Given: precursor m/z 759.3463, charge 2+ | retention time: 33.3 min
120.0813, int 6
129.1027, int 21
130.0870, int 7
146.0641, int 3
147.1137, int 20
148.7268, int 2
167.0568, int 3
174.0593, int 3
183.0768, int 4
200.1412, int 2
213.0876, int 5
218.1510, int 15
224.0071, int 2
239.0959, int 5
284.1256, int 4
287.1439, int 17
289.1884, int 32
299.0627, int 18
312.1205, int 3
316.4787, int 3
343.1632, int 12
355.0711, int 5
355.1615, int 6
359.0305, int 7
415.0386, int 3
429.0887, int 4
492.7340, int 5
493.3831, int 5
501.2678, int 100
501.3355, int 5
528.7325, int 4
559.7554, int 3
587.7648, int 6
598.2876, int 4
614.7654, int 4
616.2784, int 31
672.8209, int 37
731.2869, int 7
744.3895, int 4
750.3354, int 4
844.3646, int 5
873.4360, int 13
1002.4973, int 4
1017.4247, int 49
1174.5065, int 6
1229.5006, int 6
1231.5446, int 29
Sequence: (ac)-MLGGDEEKDPDAAK 99%
Formula: C62H100N16O26S
Precursor error: +4.3 ppm
Explained intensity: 80%
Cleavages seen: 9 of 13
From protein: Complexin-1 (CPLX1, O14810)
Species: Homo sapiens
Observed mass: 1516.678 Da
Fragment assignments: 147.1137 -> y1 | 218.1510 -> y2 | 289.1884 -> y3 | 501.2678 -> y5 | 744.3895 -> y7 | 873.4360 -> y8 | 587.7648 -> y11^2+ | 1231.5446 -> y12 | 616.2784 -> y12^2+ | 672.8209 -> y13^2+ | 174.0593 -> b1 | 287.1439 -> b2 | 1017.4247 -> b9 | 1229.5006 -> b11 | 129.1027 -> y1-18 | 130.0870 -> y1-17 | 200.1412 -> y2-18 | 598.2876 -> y6-18 | 492.7340 -> y9-18^2+ | 146.0641 -> a1 | 750.3354 -> prec-18^2+ | 213.0876 -> int DP | 284.1256 -> int PDA | 343.1632 -> int LGGD | 355.1615 -> int PDAA

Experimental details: Source organism: Homo sapiens. Protease for the digest: trypsin. Acquired with HCD fragmentation.